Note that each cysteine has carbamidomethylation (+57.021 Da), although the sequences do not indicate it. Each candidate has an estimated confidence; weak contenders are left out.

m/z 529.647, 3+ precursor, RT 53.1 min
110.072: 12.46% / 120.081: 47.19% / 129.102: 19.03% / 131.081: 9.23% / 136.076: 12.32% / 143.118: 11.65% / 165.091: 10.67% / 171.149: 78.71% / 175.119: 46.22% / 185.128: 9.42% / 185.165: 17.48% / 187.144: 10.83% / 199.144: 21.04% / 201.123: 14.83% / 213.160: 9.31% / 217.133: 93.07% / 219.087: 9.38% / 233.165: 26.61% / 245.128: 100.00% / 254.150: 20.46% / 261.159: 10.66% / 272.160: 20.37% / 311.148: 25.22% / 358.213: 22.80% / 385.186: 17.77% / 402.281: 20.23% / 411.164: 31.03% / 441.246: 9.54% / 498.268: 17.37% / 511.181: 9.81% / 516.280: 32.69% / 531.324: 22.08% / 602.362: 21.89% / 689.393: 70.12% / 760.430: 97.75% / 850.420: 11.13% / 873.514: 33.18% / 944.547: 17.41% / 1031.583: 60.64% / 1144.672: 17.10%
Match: VVPFISAIASAEVKR
Chance of being right: 99%
Alternatives: none close
Molecular formula: C73H123N19O20
Theoretical neutral mass: 1585.9192 Da
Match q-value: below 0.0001
Measured neutral mass: 1585.919 Da
Order not fixed by the main ion series: P3-F4, V13-K14
Peaks accounted for:
* 245.128 = int. PF
* 760.430 = y7
* 217.133 = int. PF-CO
* 171.149 = a2
* 689.393 = y6
* 1031.583 = y10
* 120.081 = immonium F
* 175.119 = y1
* 873.514 = y8
* 516.280 = int. PFISA
* 233.165 = int. FI-CO
* 358.213 = int. PFI
* 531.324 = y4
* 602.362 = y5
* 199.144 = b2
* 254.150 = int. ISA-H2O
* 272.160 = int. ISA
* 402.281 = y3
* 944.547 = y9
* 1144.672 = y11
* 201.123 = int. IS
* 261.159 = int. FI
* 185.128 = int. AI

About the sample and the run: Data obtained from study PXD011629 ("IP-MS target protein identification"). Sample details: material: SDS-PAGE gel band of immunoprecipitate; treatment: immunoprecipitation with monoclonal antibody; extract: antibody pull-down, in-gel digest. Protein cleavage by trypsin. Fragmentation type: HCD.